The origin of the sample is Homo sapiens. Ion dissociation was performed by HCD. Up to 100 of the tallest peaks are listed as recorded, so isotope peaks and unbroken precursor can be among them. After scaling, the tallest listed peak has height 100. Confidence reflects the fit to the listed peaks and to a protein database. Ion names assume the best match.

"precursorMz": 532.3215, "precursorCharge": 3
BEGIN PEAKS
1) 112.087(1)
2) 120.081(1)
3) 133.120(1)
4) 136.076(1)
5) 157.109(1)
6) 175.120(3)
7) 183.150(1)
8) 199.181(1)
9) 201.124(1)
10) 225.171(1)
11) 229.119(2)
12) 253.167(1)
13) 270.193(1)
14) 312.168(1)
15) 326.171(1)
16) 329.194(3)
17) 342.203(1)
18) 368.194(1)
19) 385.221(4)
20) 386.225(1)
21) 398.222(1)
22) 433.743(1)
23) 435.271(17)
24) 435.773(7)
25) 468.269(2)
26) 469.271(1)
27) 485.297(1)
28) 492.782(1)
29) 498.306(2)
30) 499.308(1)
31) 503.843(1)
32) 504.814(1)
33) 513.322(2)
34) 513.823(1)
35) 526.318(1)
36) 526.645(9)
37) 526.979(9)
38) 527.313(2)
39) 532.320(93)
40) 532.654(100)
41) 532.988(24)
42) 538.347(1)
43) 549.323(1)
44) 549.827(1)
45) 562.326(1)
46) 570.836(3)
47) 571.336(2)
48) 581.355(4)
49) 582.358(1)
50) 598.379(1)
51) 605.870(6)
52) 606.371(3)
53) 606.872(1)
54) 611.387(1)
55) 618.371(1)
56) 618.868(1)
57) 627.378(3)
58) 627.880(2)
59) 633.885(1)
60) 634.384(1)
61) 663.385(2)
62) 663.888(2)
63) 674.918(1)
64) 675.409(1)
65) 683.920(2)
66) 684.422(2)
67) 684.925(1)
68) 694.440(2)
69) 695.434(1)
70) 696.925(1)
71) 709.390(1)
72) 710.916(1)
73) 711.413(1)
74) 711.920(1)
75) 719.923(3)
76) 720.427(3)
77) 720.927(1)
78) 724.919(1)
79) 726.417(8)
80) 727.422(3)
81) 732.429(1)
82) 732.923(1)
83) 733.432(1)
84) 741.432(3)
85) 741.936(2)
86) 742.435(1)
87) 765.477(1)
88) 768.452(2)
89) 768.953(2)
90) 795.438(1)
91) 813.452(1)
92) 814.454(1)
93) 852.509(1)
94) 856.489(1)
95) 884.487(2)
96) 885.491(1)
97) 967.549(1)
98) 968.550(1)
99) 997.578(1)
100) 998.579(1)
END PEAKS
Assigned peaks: 112.087 [R-NH3 immonium] | 157.109 [y1-H2O+] | 175.120 [y1+] | 201.124 [int(ID-CO)] | 229.119 [int(ID)] | 253.167 [b2-NH3+] | 270.193 [b2+] | 312.168 [y3-NH3+] | 329.194 [y3+] | 342.203 [int(IDI)] | 368.194 [b3-NH3+] | 385.221 [b3+] | 386.225 [b3+ iso1] | 398.222 [b7-H2O++] | 433.743 [b8-H2O++] | 435.271 [y8++] | 435.773 [y8++ iso1] | 468.269 [y4-NH3+] | 469.271 [y4-NH3+ iso1] | 485.297 [y4+] | 492.782 [y9++] | 498.306 [b4+] | 499.308 [b4+ iso1] | 526.318 [prec-H2O+++] | 526.645 [prec-NH3+++] | 526.979 [prec-NH3+++ iso1] | 527.313 [prec-NH3+++ iso2] | 532.320 [prec+++] | 532.654 [prec+++ iso1] | 532.988 [prec+++ iso2] | 549.323 [y10++] | 549.827 [y10++ iso1] | 581.355 [y5-NH3+] | 582.358 [y5-NH3+ iso1] | 598.379 [y5+] | 605.870 [y11++] | 606.371 [y11++ iso1] | 606.872 [y11++ iso2] | 611.387 [b5+] | 633.885 [b11++] | 634.384 [b11++ iso1] | 663.385 [y12++] | 663.888 [y12++ iso1] | 694.440 [y6-NH3+] | 709.390 [b6-NH3+] | 710.916 [b13++] | 711.413 [y13-NH3++] | 711.920 [y13-NH3++ iso1] | 719.923 [y13++] | 720.427 [y13++ iso1] | 720.927 [y13++ iso2] | 726.417 [b6+] | 727.422 [b6+ iso1] | 765.477 [y7-NH3+] | 795.438 [b7-H2O+] | 813.452 [b7+] | 814.454 [b7+ iso1] | 852.509 [y8-NH3+] | 856.489 [a8+] | 884.487 [b8+] | 885.491 [b8+ iso1] | 997.578 [b9+] | 998.579 [b9+ iso1]
Peptide call: RIDILDSALLRPGR
How sure: 0.99
Mods: none; Molecular formula: C69H123N23O20; Theoretical neutral mass: 1593.9315 Da; Cleavages seen: 12 of 13; From protein: 26S proteasome regulatory subunit 8 (PSMC5, P62195); Protein positions: 297-310; Organism: Homo sapiens; Neutral mass: 1593.943 Da